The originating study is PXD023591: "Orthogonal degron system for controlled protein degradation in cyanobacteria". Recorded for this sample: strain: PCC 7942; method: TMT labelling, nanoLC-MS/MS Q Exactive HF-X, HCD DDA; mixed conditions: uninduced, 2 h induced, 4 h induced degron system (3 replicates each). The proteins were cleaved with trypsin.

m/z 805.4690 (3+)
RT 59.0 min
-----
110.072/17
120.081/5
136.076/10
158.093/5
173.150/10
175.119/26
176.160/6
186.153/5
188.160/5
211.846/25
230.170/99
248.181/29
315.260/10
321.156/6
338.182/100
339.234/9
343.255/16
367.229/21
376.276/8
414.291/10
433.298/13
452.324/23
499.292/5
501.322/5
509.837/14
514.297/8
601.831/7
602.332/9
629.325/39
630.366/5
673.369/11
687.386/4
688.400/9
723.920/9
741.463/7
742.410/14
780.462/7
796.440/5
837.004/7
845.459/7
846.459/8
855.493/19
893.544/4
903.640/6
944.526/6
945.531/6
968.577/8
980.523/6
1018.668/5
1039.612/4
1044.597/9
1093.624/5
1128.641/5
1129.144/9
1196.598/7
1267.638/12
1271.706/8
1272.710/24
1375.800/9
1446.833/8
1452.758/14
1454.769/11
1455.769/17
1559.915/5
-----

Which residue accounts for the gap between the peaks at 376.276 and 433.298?
The spacing comes out at 57.022. That corresponds to glycine (G), residue mass 57.021.

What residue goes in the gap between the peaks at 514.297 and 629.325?
Gap 115.028: aspartate (D), residue mass 115.027.

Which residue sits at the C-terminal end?
That is lysine (K).

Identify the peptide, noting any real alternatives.
1. [+229.1629]-HFDILLAGGQDDLK[+229.1629]GK[+229.1629]	99%

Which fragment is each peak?
110.072 [H immonium] | 120.081 [F immonium] | 230.170 [intact tag] | 339.234 [a1] | 367.229 [b1] | 376.276 [y1] | 433.298 [y2] | 452.324 [y4++] | 501.322 [y5-NH3++] | 509.837 [y5++] | 514.297 [b2] | 629.325 [b3] | 688.400 [y9++] | 723.920 [y10++] | 742.410 [b4] | 780.462 [y11++] | 837.004 [y12++] | 855.493 [b5] | 893.544 [y13++] | 903.640 [y4] | 968.577 [b6] | 1018.668 [y5] | 1039.612 [b7] | 1375.800 [y9] | 1446.833 [y10] | 1559.915 [y11]
Likely also present: [+229.1629]-LASEGASVVIDYR (2+, m/z 804.94): 175.119 [y1] | 338.182 [y2] | 414.291 [b2] | 630.366 [b4] | 687.386 [b5] | 845.459 [b7] | 944.526 [b8] | 1271.706 [b11]